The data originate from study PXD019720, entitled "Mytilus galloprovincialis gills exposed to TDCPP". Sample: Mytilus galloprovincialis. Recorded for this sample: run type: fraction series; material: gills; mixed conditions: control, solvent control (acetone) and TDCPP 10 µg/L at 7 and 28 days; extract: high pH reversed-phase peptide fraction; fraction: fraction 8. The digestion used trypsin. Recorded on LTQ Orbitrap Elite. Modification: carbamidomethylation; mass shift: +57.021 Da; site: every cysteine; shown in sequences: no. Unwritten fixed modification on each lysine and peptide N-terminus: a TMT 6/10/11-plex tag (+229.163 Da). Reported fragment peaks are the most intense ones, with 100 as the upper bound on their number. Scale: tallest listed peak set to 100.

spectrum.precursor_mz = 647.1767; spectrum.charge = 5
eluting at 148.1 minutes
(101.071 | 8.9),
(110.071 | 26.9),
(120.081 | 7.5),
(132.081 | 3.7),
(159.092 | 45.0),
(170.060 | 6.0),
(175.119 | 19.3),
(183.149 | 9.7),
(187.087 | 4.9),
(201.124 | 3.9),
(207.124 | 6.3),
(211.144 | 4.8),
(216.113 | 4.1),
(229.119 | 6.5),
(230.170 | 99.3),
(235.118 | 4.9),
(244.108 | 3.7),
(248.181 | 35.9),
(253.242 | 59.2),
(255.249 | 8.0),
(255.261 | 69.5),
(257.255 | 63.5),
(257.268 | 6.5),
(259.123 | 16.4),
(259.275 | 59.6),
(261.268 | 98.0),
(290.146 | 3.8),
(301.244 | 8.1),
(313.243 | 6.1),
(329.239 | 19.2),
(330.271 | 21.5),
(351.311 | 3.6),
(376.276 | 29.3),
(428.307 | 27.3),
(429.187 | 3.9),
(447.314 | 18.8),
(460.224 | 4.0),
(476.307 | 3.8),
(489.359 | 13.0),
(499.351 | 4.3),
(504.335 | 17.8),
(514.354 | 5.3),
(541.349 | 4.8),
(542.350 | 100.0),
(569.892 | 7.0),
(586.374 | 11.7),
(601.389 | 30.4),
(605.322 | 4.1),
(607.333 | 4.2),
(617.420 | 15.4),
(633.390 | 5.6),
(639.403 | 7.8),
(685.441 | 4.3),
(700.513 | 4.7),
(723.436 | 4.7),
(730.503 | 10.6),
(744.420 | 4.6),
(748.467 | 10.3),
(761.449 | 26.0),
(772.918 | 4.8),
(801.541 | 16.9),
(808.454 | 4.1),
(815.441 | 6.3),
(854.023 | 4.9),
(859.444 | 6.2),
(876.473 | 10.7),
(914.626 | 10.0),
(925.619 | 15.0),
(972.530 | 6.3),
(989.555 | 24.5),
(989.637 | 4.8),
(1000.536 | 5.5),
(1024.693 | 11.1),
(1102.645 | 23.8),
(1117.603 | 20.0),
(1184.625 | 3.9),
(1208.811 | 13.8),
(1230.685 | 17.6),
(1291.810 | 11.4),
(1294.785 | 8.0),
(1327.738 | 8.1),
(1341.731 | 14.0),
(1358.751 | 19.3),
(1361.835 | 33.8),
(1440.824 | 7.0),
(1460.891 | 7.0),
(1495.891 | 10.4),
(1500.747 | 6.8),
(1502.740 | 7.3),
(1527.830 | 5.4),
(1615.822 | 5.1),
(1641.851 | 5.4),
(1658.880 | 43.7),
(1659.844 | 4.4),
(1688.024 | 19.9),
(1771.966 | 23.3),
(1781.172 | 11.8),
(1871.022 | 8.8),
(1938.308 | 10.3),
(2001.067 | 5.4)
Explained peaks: none made
Rank 1: no reliable match
Precursor neutral mass: 3230.847 Da